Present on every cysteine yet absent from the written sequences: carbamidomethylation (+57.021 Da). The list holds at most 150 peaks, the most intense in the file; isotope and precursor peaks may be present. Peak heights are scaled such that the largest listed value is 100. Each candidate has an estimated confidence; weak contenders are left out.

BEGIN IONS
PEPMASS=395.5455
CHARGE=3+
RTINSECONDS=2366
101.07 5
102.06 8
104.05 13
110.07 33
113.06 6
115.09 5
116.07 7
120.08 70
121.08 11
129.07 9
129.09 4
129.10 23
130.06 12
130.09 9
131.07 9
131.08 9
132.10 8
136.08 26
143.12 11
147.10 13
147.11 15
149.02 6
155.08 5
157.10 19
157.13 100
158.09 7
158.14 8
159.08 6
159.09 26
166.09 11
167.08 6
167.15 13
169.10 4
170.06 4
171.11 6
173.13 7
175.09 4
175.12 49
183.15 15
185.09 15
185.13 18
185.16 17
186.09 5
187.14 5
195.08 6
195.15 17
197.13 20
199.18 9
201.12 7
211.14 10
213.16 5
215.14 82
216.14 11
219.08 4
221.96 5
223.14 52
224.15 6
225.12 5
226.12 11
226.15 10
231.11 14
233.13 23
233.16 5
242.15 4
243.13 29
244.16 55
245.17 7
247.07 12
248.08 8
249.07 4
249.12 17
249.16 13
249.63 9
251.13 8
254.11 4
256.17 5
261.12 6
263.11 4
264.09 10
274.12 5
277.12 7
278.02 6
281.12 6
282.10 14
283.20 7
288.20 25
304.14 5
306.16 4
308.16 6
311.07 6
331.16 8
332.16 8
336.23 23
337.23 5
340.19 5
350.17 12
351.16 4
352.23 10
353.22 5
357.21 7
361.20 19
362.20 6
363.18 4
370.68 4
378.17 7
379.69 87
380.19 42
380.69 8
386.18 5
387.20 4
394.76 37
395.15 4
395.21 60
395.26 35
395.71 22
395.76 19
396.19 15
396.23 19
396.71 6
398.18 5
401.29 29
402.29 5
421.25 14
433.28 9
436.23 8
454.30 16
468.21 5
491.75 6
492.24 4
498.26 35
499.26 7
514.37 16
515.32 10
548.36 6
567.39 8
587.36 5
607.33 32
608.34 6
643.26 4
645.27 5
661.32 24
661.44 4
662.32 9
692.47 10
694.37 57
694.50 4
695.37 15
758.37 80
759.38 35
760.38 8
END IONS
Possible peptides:
1. ALEIPYHWR | 0.99
Modified residues: none
Intensity explained: 30%
Bonds covered: 7 of 8
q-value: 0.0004
Measured neutral mass: 1183.615 Da
Specificity: one end was not made by the enzyme
Residues the ladder does not order: A1-L2
Marked peaks:
| m/z | ion |
|---|---|
| 102.06 | imm E |
| 110.07 | imm H |
| 136.08 | imm Y |
| 157.13 | a2 |
| 158.09 | y1-NH3 |
| 158.14 | a2 isotope |
| 159.09 | imm W |
| 175.12 | y1 |
| 185.13 | b2 |
| 249.63 | y3 2+ |
| 331.16 | y4 2+ |
| 340.19 | internal EIP |
| 361.20 | y2 |
| 379.69 | y5 2+ |
| 380.19 | y5 2+ isotope |
| 380.69 | y5 2+ 2nd isotope |
| 398.18 | internal PYH |
| 436.23 | y6 2+ |
| 491.75 | y7-H2O 2+ |
| 492.24 | y7-H2O 2+ isotope |
| 498.26 | y3 |
| 499.26 | y3 isotope |
| 661.32 | y4 |
| 662.32 | y4 isotope |
| 758.37 | y5 |
| 759.38 | y5 isotope |
| 760.38 | y5 2nd isotope |

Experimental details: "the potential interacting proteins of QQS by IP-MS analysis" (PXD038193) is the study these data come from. The sample was sourced from Arabidopsis thaliana. The sample: material: anthers; time: flower stage 12-15; genotype: QQS overexpression (35S:QQS-GFP); extract: anti-GFP immunoprecipitation. Protease used: trypsin. Spectra were acquired by HCD fragmentation; the instrument was LTQ.